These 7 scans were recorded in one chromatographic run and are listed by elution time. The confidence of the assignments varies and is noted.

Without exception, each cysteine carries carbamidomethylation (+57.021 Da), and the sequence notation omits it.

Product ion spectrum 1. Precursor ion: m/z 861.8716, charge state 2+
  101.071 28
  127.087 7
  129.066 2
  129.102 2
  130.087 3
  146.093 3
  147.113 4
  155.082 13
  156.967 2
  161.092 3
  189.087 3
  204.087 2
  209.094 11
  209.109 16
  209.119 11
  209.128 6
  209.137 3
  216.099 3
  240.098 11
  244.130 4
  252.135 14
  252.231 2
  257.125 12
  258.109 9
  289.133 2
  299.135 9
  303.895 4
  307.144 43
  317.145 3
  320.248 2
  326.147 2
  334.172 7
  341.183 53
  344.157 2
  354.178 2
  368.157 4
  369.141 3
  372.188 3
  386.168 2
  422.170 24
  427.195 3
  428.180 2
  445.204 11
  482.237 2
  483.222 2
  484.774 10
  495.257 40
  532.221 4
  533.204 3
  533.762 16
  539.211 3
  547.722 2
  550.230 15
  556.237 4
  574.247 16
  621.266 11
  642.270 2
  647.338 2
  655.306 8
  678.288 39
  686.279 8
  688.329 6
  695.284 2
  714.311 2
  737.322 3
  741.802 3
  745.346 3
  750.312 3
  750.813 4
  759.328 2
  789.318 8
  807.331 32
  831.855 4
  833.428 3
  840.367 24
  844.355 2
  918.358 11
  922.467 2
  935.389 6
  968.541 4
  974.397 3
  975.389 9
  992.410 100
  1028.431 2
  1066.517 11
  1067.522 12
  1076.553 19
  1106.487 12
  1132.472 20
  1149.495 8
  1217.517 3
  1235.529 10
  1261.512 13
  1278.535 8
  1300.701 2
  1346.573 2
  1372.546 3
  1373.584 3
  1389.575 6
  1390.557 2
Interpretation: TSQQER(+0.98)GQEGAQDCK
Reliability: near certain
Calculated monoisotopic mass: 1721.7275 Da
Observed mass: 1721.729 Da
Peak annotations: imm(Q) at 101.071, internal GA at 129.066, y1-H2O at 129.102, y1-NH3 at 130.087, y1 at 147.113, a2 at 161.092, b2 at 189.087, internal SQ at 216.099, internal QE-H2O at 240.098, internal QQ at 257.125, internal QE at 258.109, y2-H2O at 289.133, b3-H2O at 299.135, y2 at 307.144, b3 at 317.145, internal SQQ-H2O at 326.147, internal SQQ at 344.157, b7-NH3^2 at 386.168, y3 at 422.170, b4-H2O at 427.195, b4-NH3 at 428.180, b4 at 445.204, y4-H2O at 532.221, y4-NH3 at 533.204, y4 at 550.230, b5-H2O at 556.237, b5 at 574.247, y5 at 621.266, y6 at 678.288, y12-NH3^2 at 695.284, b6-NH3 at 714.311, y7-H2O at 789.318, y7 at 807.331, y8-NH3 at 918.358, y8 at 935.389, y9-H2O at 974.397, y9-NH3 at 975.389, y9 at 992.410, b9-NH3 at 1028.431, y10-NH3 at 1132.472, y10 at 1149.495, y11-NH3 at 1261.512, y11 at 1278.535, y12-NH3 at 1389.575

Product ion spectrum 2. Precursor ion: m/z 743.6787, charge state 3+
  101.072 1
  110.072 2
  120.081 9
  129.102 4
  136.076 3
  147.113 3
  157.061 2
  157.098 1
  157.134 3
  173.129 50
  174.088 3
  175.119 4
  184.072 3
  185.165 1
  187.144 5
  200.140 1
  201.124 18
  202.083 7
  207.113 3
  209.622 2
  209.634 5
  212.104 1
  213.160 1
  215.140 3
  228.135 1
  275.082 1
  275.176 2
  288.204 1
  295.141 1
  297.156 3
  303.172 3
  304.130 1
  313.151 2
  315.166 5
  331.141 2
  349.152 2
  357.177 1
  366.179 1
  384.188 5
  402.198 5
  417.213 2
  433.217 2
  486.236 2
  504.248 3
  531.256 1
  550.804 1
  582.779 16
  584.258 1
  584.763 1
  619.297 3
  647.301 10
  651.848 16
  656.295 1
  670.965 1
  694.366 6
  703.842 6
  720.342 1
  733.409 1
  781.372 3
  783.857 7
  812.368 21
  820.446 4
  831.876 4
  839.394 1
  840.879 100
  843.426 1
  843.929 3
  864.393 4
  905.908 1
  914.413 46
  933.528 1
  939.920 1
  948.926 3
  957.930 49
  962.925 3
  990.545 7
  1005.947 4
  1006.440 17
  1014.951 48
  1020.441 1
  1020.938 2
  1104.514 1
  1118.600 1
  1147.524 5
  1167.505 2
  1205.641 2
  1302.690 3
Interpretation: SLNSFGGCLEGSRGSTWGSGGR
Reliability: near certain
Calculated monoisotopic mass: 2228.0029 Da
Observed mass: 2228.014 Da
Peak annotations: imm(F) at 120.081, a2 at 173.129, internal NS-CO at 174.088, y1 at 175.119, internal NS-H2O at 184.072, internal LN-CO at 200.140, b2 at 201.124, internal NS at 202.083, internal LN at 228.135, internal GGC at 275.082, b3-H2O at 297.156, b3 at 315.166, internal GCL at 331.141, internal NSF at 349.152, b4-H2O at 384.188, b4 at 402.198, y5 at 433.217, b5-H2O at 531.256, y12^2 at 582.779, y6 at 619.297, y13^2 at 647.301, y14^2 at 703.842, y7 at 720.342, y15^2 at 783.857, y16^2 at 812.368, y17-H2O^2 at 831.876, y17^2 at 840.879, y9 at 864.393, y18-NH3^2 at 905.908, y18^2 at 914.413, y19-H2O^2 at 948.926, y19^2 at 957.930, y20-H2O^2 at 1005.947, y20-NH3^2 at 1006.440, y20^2 at 1014.951, y12-NH3 at 1147.524

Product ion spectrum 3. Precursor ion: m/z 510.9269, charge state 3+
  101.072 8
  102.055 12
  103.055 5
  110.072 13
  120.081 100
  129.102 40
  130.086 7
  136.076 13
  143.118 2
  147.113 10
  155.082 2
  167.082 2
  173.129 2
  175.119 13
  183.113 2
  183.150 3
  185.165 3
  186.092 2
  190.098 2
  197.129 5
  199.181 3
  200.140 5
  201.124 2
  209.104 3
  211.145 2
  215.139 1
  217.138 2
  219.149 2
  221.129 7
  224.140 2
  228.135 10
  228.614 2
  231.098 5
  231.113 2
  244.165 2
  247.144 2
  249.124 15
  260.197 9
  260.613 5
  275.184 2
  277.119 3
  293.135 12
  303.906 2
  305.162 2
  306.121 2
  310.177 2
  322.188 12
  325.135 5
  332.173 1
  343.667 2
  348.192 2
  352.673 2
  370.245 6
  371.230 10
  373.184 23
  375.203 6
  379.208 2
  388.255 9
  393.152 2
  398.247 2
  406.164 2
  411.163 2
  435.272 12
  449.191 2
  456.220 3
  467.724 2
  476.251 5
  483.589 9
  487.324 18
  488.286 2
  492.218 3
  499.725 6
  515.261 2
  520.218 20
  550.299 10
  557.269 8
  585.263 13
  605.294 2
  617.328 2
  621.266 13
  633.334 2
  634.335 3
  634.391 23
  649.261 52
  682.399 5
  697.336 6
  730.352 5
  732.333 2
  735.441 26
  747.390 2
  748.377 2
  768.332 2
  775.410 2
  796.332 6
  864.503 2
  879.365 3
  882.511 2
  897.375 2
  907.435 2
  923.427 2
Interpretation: RTDM(+15.99)EFTFVQLK
Reliability: near certain
Calculated monoisotopic mass: 1529.7548 Da
Observed mass: 1529.759 Da
Peak annotations: imm(Q) at 101.072, imm(E) at 102.055, imm(F) at 120.081, y1-H2O at 129.102, y1-NH3 at 130.086, y1 at 147.113, internal VQ-CO at 200.140, internal FV-CO at 219.149, internal FT-CO at 221.129, internal VQ at 228.135, internal FT-H2O at 231.113, y4^2 at 244.165, internal FV at 247.144, internal FT at 249.124, y2 at 260.197, b4^2 at 260.613, internal EF at 277.119, b5^2 at 325.135, internal TFV at 348.192, y3-H2O at 370.245, y3-NH3 at 371.230, b3 at 373.184, internal FVQ at 375.203, y3 at 388.255, b7^2 at 449.191, b4-CH4SO at 456.220, internal TFVQ at 476.251, y4 at 487.324, internal FVQL at 488.286, b4 at 520.218, b5-CH4SO at 585.263, a5 at 621.266, y5 at 634.391, b5 at 649.261, b6-CH4SO at 732.333, y6 at 735.441, a6 at 768.332, b6 at 796.332, y7-H2O at 864.503, b7-H2O at 879.365, y7 at 882.511, b7 at 897.375

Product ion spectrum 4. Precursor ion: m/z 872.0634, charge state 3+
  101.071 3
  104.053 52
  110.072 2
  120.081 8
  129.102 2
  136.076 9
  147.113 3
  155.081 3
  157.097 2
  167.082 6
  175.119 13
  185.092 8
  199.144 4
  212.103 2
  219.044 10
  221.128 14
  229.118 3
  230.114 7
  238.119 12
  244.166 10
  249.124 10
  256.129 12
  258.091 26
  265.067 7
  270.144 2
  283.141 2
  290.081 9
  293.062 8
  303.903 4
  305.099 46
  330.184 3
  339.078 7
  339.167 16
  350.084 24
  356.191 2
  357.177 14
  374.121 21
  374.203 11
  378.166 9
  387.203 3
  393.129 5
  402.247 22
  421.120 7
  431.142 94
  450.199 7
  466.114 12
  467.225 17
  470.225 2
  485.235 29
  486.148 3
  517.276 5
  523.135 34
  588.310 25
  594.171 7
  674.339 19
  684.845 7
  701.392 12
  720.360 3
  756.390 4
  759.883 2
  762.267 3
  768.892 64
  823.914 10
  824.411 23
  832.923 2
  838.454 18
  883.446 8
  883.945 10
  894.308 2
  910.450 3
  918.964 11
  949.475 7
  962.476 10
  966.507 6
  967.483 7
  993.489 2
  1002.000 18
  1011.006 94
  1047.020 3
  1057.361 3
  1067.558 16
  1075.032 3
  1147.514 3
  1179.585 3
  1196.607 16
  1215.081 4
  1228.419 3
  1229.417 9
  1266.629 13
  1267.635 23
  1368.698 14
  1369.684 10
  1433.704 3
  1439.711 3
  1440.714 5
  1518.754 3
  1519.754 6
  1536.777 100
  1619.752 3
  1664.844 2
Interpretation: (+43.01)-MMCGAPSATQPATAETQHIADQVR
Reliability: near certain
Calculated monoisotopic mass: 2613.1734 Da
Observed mass: 2613.168 Da
Peak annotations: imm(Q) at 101.071, imm(M) at 104.053, imm(H) at 110.072, internal PS-CO at 157.097, internal PS-H2O at 167.082, y1 at 175.119, internal PS at 185.092, internal TQ-H2O at 212.103, internal TQ at 230.114, internal APS-H2O at 238.119, internal APS at 256.129, internal PAT at 270.144, internal PSAT at 357.177, y3 at 402.247, internal PATAE at 470.225, internal PSATQ at 485.235, y4 at 517.276, y5 at 588.310, y12^2 at 684.845, y6 at 701.392, y13^2 at 720.360, y14-H2O^2 at 759.883, y14^2 at 768.892, y15-H2O^2 at 823.914, y15-NH3^2 at 824.411, y15^2 at 832.923, y7 at 838.454, y16^2 at 883.446, y16^2 isotope at 883.945, y17-NH3^2 at 910.450, y17^2 at 918.964, y8-NH3 at 949.475, y18^2 at 962.476, y8 at 966.507, y19-H2O^2 at 1002.000, y19^2 at 1011.006, y9 at 1067.558, y21^2 at 1075.032, y10-NH3 at 1179.585, y10 at 1196.607, y11 at 1267.635, y12 at 1368.698, y13 at 1439.711, y13 isotope at 1440.714, y14-H2O at 1518.754, y14-NH3 at 1519.754, y14 at 1536.777, y15 at 1664.844

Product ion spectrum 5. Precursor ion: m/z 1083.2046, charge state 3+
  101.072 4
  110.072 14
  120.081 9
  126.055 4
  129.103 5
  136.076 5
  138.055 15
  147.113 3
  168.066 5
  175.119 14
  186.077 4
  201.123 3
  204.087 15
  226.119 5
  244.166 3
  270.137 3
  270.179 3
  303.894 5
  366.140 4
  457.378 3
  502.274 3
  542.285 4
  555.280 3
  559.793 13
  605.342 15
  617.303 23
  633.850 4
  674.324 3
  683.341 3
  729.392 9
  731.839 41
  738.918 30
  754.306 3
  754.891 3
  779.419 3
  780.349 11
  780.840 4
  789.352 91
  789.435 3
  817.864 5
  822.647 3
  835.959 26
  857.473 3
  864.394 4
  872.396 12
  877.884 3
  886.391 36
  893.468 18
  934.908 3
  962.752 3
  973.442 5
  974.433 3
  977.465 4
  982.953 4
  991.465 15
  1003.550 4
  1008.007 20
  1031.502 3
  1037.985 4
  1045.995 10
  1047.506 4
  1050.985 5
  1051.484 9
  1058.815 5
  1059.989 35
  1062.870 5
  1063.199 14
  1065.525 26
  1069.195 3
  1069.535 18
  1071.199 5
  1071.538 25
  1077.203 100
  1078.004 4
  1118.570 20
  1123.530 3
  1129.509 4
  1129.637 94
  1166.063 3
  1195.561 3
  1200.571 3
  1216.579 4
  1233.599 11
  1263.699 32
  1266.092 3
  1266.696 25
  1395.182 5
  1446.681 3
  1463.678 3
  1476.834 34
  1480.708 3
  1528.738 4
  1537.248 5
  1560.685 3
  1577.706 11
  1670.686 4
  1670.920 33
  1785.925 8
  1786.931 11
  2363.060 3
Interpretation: RRFPFIGEDDNDDGHPLHPSLNIPYGIR
Reliability: near certain
Calculated monoisotopic mass: 3246.5959 Da
Observed mass: 3246.592 Da
Peak annotations: imm(H) at 110.072, imm(F) at 120.081, imm(Y) at 136.076, y1 at 175.119, internal SL at 201.123, b8^2 at 502.274, b9^2 at 559.793, y5 at 605.342, b10^2 at 617.303, y11^2 at 633.850, b11^2 at 674.324, b12^2 at 731.839, y13^2 at 738.918, b13-H2O^2 at 780.349, b13-NH3^2 at 780.840, b13^2 at 789.352, b14^2 at 817.864, y15^2 at 835.959, b7-NH3 at 857.473, b15-NH3^2 at 877.884, b15^2 at 886.391, y16^2 at 893.468, b16^2 at 934.908, b17-NH3^2 at 982.953, b17^2 at 991.465, b8 at 1003.550, y18^2 at 1008.007, b18-H2O^2 at 1050.985, b18-NH3^2 at 1051.484, b18^2 at 1059.989, y19^2 at 1065.525, parent-H2O^3 at 1077.203, b9 at 1118.570, y10 at 1129.637, b10-NH3 at 1216.579, b10 at 1233.599, y11 at 1266.696, y13 at 1476.834, b26^2 at 1480.708, b27-NH3^2 at 1528.738, b27^2 at 1537.248, b13-NH3 at 1560.685, b13 at 1577.706, y15 at 1670.920, y16 at 1785.925, y16 isotope at 1786.931

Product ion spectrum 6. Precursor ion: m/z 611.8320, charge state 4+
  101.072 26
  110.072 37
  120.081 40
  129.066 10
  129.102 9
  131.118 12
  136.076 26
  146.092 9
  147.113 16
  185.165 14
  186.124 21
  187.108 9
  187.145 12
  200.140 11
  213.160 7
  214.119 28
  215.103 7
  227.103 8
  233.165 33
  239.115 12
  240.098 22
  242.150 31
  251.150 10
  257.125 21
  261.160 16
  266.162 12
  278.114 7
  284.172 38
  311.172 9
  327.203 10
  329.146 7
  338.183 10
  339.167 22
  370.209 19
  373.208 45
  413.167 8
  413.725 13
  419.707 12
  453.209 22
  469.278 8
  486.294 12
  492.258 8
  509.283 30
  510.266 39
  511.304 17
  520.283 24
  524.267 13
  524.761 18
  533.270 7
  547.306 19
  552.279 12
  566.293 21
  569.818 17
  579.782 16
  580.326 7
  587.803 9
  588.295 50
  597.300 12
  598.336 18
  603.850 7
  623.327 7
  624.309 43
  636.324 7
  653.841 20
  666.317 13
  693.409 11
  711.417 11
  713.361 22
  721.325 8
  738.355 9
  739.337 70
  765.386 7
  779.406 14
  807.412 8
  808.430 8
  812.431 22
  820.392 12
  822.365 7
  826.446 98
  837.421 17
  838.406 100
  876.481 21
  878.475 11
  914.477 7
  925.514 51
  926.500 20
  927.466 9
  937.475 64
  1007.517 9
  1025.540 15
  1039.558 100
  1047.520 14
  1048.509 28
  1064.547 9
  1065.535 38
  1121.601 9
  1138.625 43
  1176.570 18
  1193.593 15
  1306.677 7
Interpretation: IFIHSLDVNVIQQVVDN(+0.98)PQHK
Reliability: toss-up
Also possible: IFIHSLDVNVIQQVVDNPQ(+0.98)HK - long shot
Positional isomers that this scan does not fully resolve.
Observed mass: 2443.299 Da
Peak annotations for the leading candidate: imm(Q) at 101.072, imm(H) at 110.072, imm(F) at 120.081, y1-H2O at 129.102, y1 at 147.113, internal VI-CO at 185.165, internal VN-CO at 186.124, internal DV-CO at 187.108, internal VI at 213.160, internal VN at 214.119, internal DV at 215.103, a2 at 233.165, internal IQ at 242.150, internal IH at 251.150, internal QQ at 257.125, b2 at 261.160, y2-H2O at 266.162, y2 at 284.172, internal NVI at 327.203, internal DVN at 329.146, internal IHS at 338.183, internal IQQ at 370.209, b7^2 at 413.725, y7^2 at 419.707, internal HSLD at 453.209, internal VIQQ at 469.278, y4-NH3 at 492.258, y4 at 509.283, b4 at 511.304, b9^2 at 520.283, y9-H2O^2 at 524.267, y9-NH3^2 at 524.761, y9^2 at 533.270, b10^2 at 569.818, b5-H2O at 580.326, y10-H2O^2 at 588.295, y10^2 at 597.300, b5 at 598.336, y5 at 624.309, y11^2 at 653.841, b6-H2O at 693.409, b6 at 711.417, y6-H2O at 721.325, y6 at 739.337, b7-H2O at 808.430, y7-H2O at 820.392, b7 at 826.446, y7 at 838.406, b8 at 925.514, y8 at 937.475, b9 at 1039.558, y9-H2O at 1047.520, y9-NH3 at 1048.509, y9 at 1065.535, b10-NH3 at 1121.601, b10 at 1138.625, y10-NH3 at 1176.570, y10 at 1193.593, y11 at 1306.677

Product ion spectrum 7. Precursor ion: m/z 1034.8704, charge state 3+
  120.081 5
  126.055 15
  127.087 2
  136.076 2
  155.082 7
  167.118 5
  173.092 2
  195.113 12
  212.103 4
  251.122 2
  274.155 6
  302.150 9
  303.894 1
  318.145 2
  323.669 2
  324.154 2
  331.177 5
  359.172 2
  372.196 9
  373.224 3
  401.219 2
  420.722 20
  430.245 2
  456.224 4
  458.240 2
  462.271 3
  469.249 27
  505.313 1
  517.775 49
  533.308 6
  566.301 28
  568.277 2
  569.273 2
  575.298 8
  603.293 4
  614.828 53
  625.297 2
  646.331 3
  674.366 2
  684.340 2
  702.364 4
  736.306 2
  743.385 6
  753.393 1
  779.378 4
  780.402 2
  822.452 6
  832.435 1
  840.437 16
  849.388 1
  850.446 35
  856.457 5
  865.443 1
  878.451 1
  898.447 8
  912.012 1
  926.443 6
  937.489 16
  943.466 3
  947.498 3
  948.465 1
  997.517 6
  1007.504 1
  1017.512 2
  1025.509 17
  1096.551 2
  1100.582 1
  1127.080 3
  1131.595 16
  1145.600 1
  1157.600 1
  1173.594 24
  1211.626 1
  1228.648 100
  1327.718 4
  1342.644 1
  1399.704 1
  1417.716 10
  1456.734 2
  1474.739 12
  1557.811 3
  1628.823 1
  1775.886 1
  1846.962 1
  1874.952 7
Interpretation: GPYPPGPLAPPQ(+0.98)PFGPGFVPPPPPPPYGPGR
Reliability: near certain
Calculated monoisotopic mass: 3101.5803 Da
Observed mass: 3101.589 Da
Peak annotations: imm(F) at 120.081, a2 at 127.087, imm(Y) at 136.076, b2 at 155.082, internal PP-CO at 167.118, internal PP at 195.113, internal GPG at 212.103, internal PFG at 302.150, b3 at 318.145, y6^2 at 323.669, internal PPQ(+0.98) at 324.154, internal FGPG at 359.172, y7^2 at 372.196, internal PGFV at 401.219, y8^2 at 420.722, internal PFGPG at 456.224, internal PPGPL at 462.271, y9^2 at 469.249, y10^2 at 517.775, internal PPGPLA at 533.308, y11^2 at 566.301, internal PPQ(+0.98)PF at 568.277, b6 at 569.273, internal PFGPGF at 603.293, y12^2 at 614.828, internal PPQ(+0.98)PFG at 625.297, y6 at 646.331, y7 at 743.385, a9 at 822.452, b9-H2O at 832.435, y8 at 840.437, b9 at 850.446, y9 at 937.489, b10 at 947.498, y10-NH3 at 1017.512, y22^2 at 1127.080, y11 at 1131.595, a12 at 1145.600, b12 at 1173.594, y12-NH3 at 1211.626, y12 at 1228.648, y13 at 1327.718, b14-H2O at 1399.704, b14 at 1417.716, b15-H2O at 1456.734, b15 at 1474.739, b17 at 1628.823, b18 at 1775.886, a19 at 1846.962, b19 at 1874.952

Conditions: Derived from Homo sapiens. The sample: material: stimulated saliva; extract: LysC and trypsin digest; method: nano-LC C18 reversed phase, Q Exactive HF, top12 DDA HCD. Peptides were produced with trypsin as the protease. Fragmentation was done with HCD.